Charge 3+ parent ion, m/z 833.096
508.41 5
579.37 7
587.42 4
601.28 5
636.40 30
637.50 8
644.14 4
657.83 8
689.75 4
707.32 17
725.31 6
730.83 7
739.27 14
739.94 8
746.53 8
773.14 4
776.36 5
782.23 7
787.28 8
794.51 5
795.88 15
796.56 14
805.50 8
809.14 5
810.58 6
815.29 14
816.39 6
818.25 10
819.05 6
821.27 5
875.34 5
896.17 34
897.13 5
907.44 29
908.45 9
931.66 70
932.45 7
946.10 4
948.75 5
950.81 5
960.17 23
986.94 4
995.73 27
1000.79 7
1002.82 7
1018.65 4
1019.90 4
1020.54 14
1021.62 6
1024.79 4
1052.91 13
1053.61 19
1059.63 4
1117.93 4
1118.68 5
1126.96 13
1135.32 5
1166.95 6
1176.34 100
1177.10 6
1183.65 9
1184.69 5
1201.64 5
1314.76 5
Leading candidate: VGAGNVVDREGFLYLAEAGADFVK
ID confidence: secure, 99%
Mods: none | Chemical formula: C113H173N29O35 | Theoretical neutral mass: 2496.2649 Da | Backbone bonds with an ion: 11 of 23 | From protein: Inositol-5'-monophosphate dehydrogenase (IMP dehydrogenase) (IMPDH) (IMPD) (guaB, Q185K9) | Position in protein: 287-310 | Precursor neutral mass: 2496.266 Da
Fragment matches:
ion	m/z
y4	508.41
b12++	601.28
y6	636.40
y6 isotope	637.50
b13++	657.83
y7	707.32
b14++	739.27
b15++	795.88
y15++	815.29
b17++	896.17
y9	907.44
y9 isotope	908.45
b18++	931.66
b19++	960.17
b20++	995.73
y10	1020.54
y10 isotope	1021.62
b21++	1052.91
b23++	1176.34
y11	1183.65
y11 isotope	1184.69
b12	1201.64
b13	1314.76

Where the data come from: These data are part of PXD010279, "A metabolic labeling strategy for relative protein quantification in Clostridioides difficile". The sample derives from Clostridioides difficile 630. Proteolytic enzyme: trypsin. Spectra were recorded on LTQ Orbitrap Velos using CID fragmentation. The fragment scans are low resolution (about ±0.5 m/z).